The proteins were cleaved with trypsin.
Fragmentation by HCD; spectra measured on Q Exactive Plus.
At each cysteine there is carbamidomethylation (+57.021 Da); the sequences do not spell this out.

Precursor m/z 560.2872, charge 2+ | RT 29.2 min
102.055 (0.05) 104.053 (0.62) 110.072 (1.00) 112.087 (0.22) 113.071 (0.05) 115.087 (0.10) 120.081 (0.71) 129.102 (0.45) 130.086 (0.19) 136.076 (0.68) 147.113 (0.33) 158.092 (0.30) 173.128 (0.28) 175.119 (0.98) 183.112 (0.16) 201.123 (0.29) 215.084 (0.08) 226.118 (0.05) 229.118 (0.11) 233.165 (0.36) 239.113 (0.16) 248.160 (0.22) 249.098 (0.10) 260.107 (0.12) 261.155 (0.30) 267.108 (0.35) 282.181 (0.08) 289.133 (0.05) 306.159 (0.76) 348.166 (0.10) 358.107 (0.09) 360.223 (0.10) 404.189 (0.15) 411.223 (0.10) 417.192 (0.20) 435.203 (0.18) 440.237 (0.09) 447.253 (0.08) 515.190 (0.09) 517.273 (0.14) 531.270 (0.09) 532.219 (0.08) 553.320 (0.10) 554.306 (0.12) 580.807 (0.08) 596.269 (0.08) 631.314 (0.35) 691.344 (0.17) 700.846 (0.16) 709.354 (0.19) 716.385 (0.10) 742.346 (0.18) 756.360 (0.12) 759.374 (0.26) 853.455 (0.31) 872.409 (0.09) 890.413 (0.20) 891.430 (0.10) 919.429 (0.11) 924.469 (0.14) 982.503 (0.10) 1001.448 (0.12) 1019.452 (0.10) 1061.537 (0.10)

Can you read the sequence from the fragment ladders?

The precursor ion at m/z 560.2872 carries charge 2+, so its neutral mass is 1118.560 Da.

Take water plus a proton (19.018) as the start and read the y series from the C-terminus:
y1 147.113: +128.095 = K
y2 248.160: +101.047 = T
y3 411.223: +163.063 = Y
y? 853.455: +442.232 = a gap (residues unknown)
y? 982.503: +129.048 = E
MH+ - last y ion: 137.06 = H

b series from the N-terminal end, starting value H+ (1.007):
b2 267.108: +266.101 = a gap that may be E + H (this step gives no order)
b? 596.269: +329.161 = a gap (residues unknown)
b? 709.354: +113.085 = L/I
b? 872.409: +163.055 = Y
Last b ion to whole peptide (MH+, less water): 229.15 = a gap that may be K + T (this step gives no order)

Combined: HE[gap 329.161]LYTK. These steps give only the mass of each gap. Leu and Ile weigh the same, so both are written L.

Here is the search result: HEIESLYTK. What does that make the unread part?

329.161 Da is IES, whose residues add up to 329.159.
Calculated mass 1118.561 Da; observed 1118.560 Da.

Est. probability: 99%
Assignments: imm. E at 102.055; imm. H at 110.072; y1-H2O at 129.102; y1-NH3 at 130.086; imm. Y at 136.076; y1 at 147.113; a2 at 239.113; y2 at 248.160; b2-H2O at 249.098; b2 at 267.108; y3 at 411.223; b5 at 596.269; b6-H2O at 691.344; b6 at 709.354; y7 at 853.455; b7 at 872.409; y8 at 982.503
Looks chimeric with: ITM(+15.99)QNLNDR (2+, m/z 560.77): y1 at 175.119; y3 at 404.189; y4 at 517.273; y5 at 631.314; y6 at 759.374